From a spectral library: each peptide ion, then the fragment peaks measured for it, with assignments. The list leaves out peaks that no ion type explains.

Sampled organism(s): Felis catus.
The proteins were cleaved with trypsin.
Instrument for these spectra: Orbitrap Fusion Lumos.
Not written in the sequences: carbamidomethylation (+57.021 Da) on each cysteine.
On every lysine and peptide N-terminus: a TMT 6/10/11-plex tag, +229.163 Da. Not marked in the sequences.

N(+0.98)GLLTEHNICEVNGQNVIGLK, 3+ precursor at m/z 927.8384
110.071 -> 47 [H immonium]
230.169 -> 92 [intact tag]
345.196 -> 75 [b1]
376.275 -> 59 [y1]
498.270 -> 22 [b7^2+]
546.380 -> 63 [y3]
555.292 -> 100 [b8^2+]
611.831 -> 31 [b9^2+]
628.380 -> 20 [b4]
659.463 -> 77 [y4]
691.847 -> 24 [b10^2+]
756.370 -> 25 [b11^2+]
858.474 -> 72 [b6]
1057.655 -> 37 [y8]
Est. probability: 98%

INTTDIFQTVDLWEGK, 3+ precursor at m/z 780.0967
101.071 -> 4 [Q immonium]
120.080 -> 38 [F immonium]
159.091 -> 16 [W immonium]
173.128 -> 6 [TV-CO internal]
201.123 -> 7 [TV internal]
230.170 -> 26 [intact tag]
276.134 -> 11 [FQ internal]
359.170 -> 11 [FQT-H2O internal]
376.275 -> 25 [y1]
377.181 -> 4 [FQT internal]
433.297 -> 77 [y2]
544.330 -> 8 [y3-H2O]
558.343 -> 6 [b3]
562.339 -> 62 [y3]
659.391 -> 7 [b4]
748.418 -> 65 [y4]
774.418 -> 100 [b5]
861.502 -> 12 [y5]
887.502 -> 97 [b6]
976.528 -> 30 [y6]
1034.569 -> 49 [b7]
1075.598 -> 8 [y7]
1162.631 -> 15 [b8]
1245.663 -> 9 [b9-H2O]
1477.770 -> 9 [b11]
Est. probability: 99%

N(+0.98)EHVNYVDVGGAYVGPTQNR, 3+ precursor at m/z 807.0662
110.071 -> 62 [H immonium]
136.075 -> 100 [Y immonium]
175.118 -> 39 [y1]
230.170 -> 48 [intact tag]
355.686 -> 33 [b4^2+]
412.708 -> 90 [b5^2+]
494.240 -> 30 [b6^2+]
601.287 -> 50 [b8^2+]
611.298 -> 32 [b3]
615.319 -> 28 [y5]
672.342 -> 32 [y6]
710.363 -> 23 [b4]
771.406 -> 30 [y7]
934.466 -> 19 [y8]
1119.552 -> 48 [y11]
1333.644 -> 28 [y13]
Est. probability: 95%

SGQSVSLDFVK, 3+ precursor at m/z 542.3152
120.081 -> 34 [F immonium]
173.128 -> 15 [SL-CO internal]
201.123 -> 13 [SL internal]
230.170 -> 43 [intact tag]
316.150 -> 9 [SLD internal]
376.276 -> 100 [y1]
475.344 -> 55 [y2]
502.283 -> 26 [b3]
561.316 -> 6 [a4]
571.303 -> 22 [b4-H2O]
589.314 -> 50 [b4]
622.412 -> 41 [y3]
660.387 -> 16 [a5]
688.382 -> 29 [b5]
737.439 -> 38 [y4]
757.404 -> 35 [b6-H2O]
775.414 -> 29 [b6]
850.524 -> 8 [y5]
937.557 -> 9 [y6]
1003.524 -> 42 [b8]
Est. probability: 99%

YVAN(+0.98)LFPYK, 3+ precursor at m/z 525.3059
120.080 -> 100 [F immonium]
136.075 -> 31 [Y immonium]
230.169 -> 57 [intact tag]
318.699 -> 37 [y3^2+]
376.275 -> 86 [y1]
393.233 -> 11 [b1]
539.338 -> 52 [y2]
563.339 -> 15 [b3]
636.391 -> 68 [y3]
678.365 -> 66 [b4]
791.448 -> 64 [b5]
938.514 -> 10 [b6]
Est. probability: 99%